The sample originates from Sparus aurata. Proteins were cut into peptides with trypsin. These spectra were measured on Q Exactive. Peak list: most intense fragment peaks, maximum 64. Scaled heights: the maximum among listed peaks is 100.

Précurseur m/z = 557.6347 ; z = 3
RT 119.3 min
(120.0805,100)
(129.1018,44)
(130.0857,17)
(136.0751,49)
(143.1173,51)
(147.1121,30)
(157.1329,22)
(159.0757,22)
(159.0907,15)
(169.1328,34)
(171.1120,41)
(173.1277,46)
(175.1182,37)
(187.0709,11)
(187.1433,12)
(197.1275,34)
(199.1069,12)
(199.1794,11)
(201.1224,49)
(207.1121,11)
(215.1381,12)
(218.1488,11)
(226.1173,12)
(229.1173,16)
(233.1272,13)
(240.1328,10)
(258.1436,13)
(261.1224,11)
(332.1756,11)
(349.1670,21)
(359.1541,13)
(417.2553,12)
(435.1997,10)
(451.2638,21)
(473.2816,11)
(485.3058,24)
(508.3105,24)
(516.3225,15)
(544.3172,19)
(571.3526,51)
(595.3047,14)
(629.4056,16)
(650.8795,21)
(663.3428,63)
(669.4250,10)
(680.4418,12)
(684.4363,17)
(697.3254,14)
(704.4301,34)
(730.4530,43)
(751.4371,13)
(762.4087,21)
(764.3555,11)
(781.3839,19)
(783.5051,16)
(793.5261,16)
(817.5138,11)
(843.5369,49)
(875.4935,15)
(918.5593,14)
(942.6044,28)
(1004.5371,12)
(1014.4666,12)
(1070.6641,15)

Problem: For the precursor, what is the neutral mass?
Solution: The expression (m/z − 1.00728) × 3 evaluates to 1669.882 Da.

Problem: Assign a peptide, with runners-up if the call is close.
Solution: VPVFSHEIVPDYLR
Probability correct: 99%

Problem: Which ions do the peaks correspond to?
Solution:
| m/z | ion |
|---|---|
| 175.1182 | y(1)+ |
| 451.2638 | y(3)+ |
| 663.3428 | y(5)+ |
| 332.1756 | y(5)++ |
| 762.4087 | y(6)+ |
| 875.4935 | y(7)+ |
| 1004.5371 | y(8)+ |
| 197.1275 | b(2)+ |
| 169.1328 | a(2)+ |
| 697.3254 | internal PVFSHE |
| 120.0805 | imm F |
| 136.0751 | imm Y |